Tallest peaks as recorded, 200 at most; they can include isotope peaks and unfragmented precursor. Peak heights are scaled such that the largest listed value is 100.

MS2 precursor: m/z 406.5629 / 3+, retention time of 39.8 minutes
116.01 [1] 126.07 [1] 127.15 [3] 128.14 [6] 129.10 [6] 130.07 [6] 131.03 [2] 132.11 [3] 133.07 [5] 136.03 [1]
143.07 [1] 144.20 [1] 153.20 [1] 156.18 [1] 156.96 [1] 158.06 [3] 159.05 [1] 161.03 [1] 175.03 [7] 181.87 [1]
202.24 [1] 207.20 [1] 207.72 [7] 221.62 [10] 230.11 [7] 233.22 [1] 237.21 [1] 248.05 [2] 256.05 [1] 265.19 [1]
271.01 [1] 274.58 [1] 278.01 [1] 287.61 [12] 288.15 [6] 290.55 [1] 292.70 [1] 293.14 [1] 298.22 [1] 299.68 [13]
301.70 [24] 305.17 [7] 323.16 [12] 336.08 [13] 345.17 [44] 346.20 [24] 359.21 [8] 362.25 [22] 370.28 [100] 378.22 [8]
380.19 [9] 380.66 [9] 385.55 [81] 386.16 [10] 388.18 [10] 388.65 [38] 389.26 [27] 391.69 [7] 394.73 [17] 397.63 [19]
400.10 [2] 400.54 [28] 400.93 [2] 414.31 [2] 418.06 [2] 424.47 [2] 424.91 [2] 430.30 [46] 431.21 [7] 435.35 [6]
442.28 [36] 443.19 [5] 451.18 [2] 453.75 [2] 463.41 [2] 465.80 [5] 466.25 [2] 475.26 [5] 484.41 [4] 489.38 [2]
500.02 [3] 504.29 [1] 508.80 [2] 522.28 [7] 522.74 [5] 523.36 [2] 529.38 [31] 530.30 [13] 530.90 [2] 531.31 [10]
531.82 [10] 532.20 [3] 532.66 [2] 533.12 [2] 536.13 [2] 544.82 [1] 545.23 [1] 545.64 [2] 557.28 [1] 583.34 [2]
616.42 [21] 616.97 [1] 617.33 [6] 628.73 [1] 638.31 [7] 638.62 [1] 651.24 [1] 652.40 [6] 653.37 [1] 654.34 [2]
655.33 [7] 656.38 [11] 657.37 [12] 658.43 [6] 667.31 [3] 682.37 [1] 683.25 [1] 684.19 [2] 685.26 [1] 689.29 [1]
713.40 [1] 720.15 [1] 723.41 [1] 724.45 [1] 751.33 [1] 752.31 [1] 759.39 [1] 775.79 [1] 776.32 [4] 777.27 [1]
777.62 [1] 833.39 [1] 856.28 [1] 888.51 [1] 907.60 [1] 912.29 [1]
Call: [TMTpro]-HC[Carbamidomethyl]SVAALR
Confidence in the match: 99%
Close rivals: none
PTMs: a TMTpro tag on the N-terminus and carbamidomethylation on C2 | Molecular formula: C45[13C]7H89N15[15N]2O14S | Precursor mass error: -0.2 ppm | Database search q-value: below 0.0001 | Protein match: Phospholipase D (PLD) (Choline phosphatase) (KY5_6598c, A0A291QJD9) | Protein positions: 146-153 | Protein's organism: Streptomyces formicae | Precursor neutral mass: 1216.667 Da
Peak identities:
430.30,y4 or b5++
345.17,b3++
388.65,y7++
442.28,b1
529.38,y5
400.54,prec-H2O+++
301.70,b2++
616.42,y6
394.73,b4++
299.68,y6-H2O++
530.30,y5 M+1
221.62,b1++
359.21,y3
522.28,b7++
175.03,y1
288.15,y2
443.19,b1 M+1
465.80,b6++
776.32,y7
777.27,y7 M+1

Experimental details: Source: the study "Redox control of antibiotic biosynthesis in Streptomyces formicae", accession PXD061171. The specimen is from Streptomyces formicae. Conditions of this sample: material: whole-cell biomass; medium: SFM agar; time: 5 days growth. Protein digestion was performed with trypsin. Recorded with CID fragmentation (instrument: Orbitrap Eclipse). Fragment tolerance: 0.5 m/z.